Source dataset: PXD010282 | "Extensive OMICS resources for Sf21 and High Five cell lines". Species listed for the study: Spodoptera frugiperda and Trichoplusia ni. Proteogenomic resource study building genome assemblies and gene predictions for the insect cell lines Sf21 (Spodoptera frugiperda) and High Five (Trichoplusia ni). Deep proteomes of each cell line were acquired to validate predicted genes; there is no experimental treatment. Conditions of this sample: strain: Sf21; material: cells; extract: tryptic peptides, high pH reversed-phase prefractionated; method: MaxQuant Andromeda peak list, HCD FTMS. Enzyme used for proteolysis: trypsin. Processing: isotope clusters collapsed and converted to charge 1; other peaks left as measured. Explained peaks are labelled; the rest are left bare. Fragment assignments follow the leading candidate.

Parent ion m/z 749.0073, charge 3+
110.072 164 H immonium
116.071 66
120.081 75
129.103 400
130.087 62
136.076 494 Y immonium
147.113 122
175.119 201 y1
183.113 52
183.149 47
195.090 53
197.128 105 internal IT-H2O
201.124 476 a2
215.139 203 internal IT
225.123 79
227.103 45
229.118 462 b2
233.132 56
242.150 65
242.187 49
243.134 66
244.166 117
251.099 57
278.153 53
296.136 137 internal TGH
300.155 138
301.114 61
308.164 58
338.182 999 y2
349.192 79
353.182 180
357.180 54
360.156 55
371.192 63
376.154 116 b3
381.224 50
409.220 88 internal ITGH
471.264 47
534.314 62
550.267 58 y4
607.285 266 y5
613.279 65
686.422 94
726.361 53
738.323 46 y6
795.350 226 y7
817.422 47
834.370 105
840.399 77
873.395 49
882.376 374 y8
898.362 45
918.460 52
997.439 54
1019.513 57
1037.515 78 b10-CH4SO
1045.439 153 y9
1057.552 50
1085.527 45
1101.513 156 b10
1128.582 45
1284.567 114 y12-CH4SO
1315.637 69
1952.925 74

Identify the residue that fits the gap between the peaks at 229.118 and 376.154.
Delta = 147.036; match: methionine (M) with oxidation (residue mass 147.035).

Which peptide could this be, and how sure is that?
VEM[+15.9949]ITGHIGM[+15.9949]VYSGMGPDYR
Reliability: very high

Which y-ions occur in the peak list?
y1, y2, y4, y5, y6, y7, y8 and y9.

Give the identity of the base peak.
m/z 338.182: y2, the last 2 residues (YR), charge 1+.

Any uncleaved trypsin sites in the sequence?
No missed cleavages.

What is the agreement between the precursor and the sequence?
The computed m/z is 749.0077; the error is therefore -0.6 ppm.